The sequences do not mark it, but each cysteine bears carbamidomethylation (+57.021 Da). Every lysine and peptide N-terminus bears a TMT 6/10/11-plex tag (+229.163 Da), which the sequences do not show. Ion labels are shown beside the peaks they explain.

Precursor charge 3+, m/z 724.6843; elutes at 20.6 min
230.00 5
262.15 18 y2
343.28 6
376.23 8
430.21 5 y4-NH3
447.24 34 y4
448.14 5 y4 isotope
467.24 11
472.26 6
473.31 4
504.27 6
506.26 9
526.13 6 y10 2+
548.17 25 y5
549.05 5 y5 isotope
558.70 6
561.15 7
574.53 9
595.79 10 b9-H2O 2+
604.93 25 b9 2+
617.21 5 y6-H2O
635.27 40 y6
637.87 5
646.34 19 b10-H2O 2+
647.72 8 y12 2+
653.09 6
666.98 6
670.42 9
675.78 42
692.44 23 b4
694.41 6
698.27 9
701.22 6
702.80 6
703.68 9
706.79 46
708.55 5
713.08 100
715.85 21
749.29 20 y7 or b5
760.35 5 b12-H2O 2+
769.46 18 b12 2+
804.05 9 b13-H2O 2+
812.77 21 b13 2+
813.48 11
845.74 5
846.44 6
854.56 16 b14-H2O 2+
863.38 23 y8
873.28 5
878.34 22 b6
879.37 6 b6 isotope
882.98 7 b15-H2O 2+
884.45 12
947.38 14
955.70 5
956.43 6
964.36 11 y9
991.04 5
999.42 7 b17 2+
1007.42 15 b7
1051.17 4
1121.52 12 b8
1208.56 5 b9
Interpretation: VYSLGEENSTNNSTGQSR
Conf.: high
Theoretical neutral mass: 2171.0294 Da
Precursor mass error: +0.8 ppm
Backbone bonds with an ion: 11 of 17
Taxon: Homo sapiens
Precursor neutral mass: 2171.031 Da
Order not shown by the fragments: V1-L4, G5-E6, G15-Q16

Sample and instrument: This one is from Homo sapiens. Conditions of this sample: material: cells (streptavidin-enriched proximity-labeled proteins); genotype: doxycycline-inducible AT1R-APEX overexpression; extract: biotin-streptavidin enrichment; method: TMT multiplexed labeling, Orbitrap. Enzymatic digestion was performed using trypsin. Fragment ions were generated by CID. The fragment scans are low resolution (about ±0.5 m/z).